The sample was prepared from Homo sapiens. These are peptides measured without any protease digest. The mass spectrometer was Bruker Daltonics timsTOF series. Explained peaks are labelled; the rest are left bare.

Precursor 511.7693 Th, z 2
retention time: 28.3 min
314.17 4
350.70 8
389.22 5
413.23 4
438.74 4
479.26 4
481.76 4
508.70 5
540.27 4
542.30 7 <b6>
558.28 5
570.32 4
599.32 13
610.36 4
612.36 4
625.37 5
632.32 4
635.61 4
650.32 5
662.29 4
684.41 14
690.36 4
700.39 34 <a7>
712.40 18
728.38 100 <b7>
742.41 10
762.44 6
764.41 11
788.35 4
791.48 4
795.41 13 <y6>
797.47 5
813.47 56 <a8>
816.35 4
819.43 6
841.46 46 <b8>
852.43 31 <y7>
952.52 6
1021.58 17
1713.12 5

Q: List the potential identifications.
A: AVGRASWLY (99%)